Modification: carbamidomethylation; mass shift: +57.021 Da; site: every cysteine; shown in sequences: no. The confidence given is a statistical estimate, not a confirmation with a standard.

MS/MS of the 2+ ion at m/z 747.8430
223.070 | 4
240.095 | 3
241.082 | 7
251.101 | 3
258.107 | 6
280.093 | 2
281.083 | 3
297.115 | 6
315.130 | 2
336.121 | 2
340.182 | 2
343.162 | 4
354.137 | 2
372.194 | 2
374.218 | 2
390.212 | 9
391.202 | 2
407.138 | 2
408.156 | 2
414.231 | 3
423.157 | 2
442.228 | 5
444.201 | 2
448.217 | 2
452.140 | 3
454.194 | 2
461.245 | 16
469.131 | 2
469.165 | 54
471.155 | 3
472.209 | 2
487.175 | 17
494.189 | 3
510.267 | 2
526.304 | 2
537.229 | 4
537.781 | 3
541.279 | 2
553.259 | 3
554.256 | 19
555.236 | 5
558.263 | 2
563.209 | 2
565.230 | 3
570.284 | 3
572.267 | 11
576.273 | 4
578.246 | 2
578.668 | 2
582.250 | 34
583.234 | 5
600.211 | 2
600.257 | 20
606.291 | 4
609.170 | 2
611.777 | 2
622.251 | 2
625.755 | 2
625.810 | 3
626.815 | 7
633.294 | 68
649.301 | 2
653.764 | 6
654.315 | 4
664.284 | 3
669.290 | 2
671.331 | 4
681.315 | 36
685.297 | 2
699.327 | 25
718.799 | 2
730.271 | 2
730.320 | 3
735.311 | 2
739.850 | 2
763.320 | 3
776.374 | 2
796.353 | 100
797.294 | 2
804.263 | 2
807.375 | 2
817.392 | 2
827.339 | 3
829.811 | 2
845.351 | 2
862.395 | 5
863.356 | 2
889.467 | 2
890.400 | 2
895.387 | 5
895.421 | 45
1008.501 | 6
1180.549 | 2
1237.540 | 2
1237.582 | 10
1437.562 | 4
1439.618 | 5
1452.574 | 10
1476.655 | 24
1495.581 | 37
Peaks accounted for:
y7	796.353
y6	633.294
b5-H2O	469.165
y8	895.421
b7-H2O	681.315
b6-H2O	582.250
b7	699.327
b6	600.257
b5	487.175
y4	461.245
a6	572.267
y12	1237.582
y3	390.212
b2-NH3	241.082
y9	1008.501
b2	258.107
b3-H2O	297.115
b6-NH3	583.234
b8	862.395
y5	576.273
int. GGDI	343.162
a7	671.331
y10-H2O 2+	553.259
b2-H2O	240.095
y3-H2O	372.194
y8 2+	448.217
b4-H2O	354.137
y11	1180.549
b3	315.130
b8-NH3	845.351
y5-H2O	558.263
Sequence: EQGGDIVYGDASQR
Match probability: 99%
Other candidates: n/a
Chemical formula: C61H95N19O25
Precursor mass error: -2.1 ppm
Backbone bonds with an ion: 9 of 13
Measured neutral mass: 1493.671 Da

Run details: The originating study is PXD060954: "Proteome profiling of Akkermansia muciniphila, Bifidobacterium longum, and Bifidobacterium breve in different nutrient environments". Organism(s): Akkermansia muciniphila ATCC BAA-835. Recorded for this sample: strain: ATCC BAA-835; treatment: monoculture; medium: BHI base medium; material: cell pellet; time: 24 h. The digest was prepared with trypsin. Note that the instrument was timsTOF Pro.